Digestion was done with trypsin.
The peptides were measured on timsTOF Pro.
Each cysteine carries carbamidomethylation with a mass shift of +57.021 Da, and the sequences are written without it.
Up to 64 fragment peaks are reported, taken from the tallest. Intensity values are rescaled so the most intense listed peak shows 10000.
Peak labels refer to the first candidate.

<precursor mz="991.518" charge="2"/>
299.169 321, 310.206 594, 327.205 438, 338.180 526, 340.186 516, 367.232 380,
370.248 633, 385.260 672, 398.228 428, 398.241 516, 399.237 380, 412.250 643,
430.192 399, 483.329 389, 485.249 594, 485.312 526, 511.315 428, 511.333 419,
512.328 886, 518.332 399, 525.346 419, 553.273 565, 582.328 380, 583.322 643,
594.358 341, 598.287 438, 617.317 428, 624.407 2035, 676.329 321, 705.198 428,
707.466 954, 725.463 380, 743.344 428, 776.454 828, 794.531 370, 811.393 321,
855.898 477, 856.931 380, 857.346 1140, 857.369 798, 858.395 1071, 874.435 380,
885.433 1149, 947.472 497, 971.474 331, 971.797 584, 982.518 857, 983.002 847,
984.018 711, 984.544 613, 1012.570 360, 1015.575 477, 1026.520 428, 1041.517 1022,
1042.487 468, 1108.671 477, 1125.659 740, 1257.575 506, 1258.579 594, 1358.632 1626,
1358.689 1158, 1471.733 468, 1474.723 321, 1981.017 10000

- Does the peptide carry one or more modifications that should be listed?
  No modification to report.

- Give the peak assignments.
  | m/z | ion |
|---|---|
| 338.180 | y2 |
| 485.249 | y3 |
| 743.344 | y5 |
| 857.369 | y6 |
| 1041.517 | y8 |
| 1257.575 | y10 |
| 1358.632 | y11 |
| 1471.733 | y12 |
| 856.931 | y15^2+ |
| 885.433 | y16^2+ |
| 327.205 | b4 |
| 398.241 | b5 |
| 511.315 | b6 |
| 624.407 | b7 |
| 725.463 | b8 |
| 1012.570 | b11 |
| 1125.659 | b12 |
| 370.248 | a5 |
| 483.329 | a6 |
| 982.518 | precursor-18^2+ |
| 983.002 | precursor-17^2+ |
| 1258.579 | y10 isotope |

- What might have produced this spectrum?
  VLGGAILTSEAINEEFYR (0.99)

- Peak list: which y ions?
  y2, y3, y5, y6, y8, y10, y11, y12, y15 and y16.